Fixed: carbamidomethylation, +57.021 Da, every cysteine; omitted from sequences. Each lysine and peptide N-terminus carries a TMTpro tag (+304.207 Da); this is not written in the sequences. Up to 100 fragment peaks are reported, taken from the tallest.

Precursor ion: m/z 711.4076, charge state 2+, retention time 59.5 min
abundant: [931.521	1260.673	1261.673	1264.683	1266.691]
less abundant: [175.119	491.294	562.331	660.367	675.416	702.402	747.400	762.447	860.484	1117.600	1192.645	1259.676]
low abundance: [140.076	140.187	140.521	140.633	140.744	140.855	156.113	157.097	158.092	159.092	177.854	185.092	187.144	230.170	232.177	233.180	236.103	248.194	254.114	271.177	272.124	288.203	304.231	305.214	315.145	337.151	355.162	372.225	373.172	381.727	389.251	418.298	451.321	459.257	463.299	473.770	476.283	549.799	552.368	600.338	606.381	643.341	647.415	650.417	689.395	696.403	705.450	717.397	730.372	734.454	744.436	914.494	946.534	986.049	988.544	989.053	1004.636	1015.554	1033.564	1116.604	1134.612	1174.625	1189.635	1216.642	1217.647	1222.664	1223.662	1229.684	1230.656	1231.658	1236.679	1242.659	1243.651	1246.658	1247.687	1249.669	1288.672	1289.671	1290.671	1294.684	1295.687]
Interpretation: WALSPSSTLR [0.99]
PTMs: only the fixed ones; Precursor mass error: +0.5 ppm; Matched intensity: 39%; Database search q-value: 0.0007; Protein match: Protein-arginine deiminase type-2 (Padi2, Q08642); Position in protein: 77-86; Precursor neutral mass: 1420.801 Da; Order taken from the database: P5-S6
Assigned peaks: 175.119: y1; 288.203: y2; 389.251: y3; 476.283: y4; 660.367: y6; 747.400: y7; 860.484: y8; 931.521: y9; 491.294: b1; 562.331: b2; 675.416: b3; 762.447: b4; 946.534: b6; 1033.564: b7; 1134.612: b8; 1247.687: b9; 158.092: y1-NH3; 271.177: y2-NH3; 372.225: y3-NH3; 459.257: y4-NH3; 643.341: y6-NH3; 730.372: y7-NH3; 914.494: y9-NH3; 744.436: b4-H2O; 1015.554: b7-H2O; 1116.604: b8-H2O; 1229.684: b9-H2O; 463.299: a1; 647.415: a3; 734.454: a4; 702.402: prec-H2O++; 254.114: internal-SPS-H2O; 272.124: internal-SPS; 373.172: internal-PSST; 159.092: immonium W; 305.214: cleaved tag

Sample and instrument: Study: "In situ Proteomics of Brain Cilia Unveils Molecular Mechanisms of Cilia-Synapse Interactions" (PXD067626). Organism(s): Mus musculus. Proteolytic enzyme: trypsin. Ion dissociation was performed by HCD.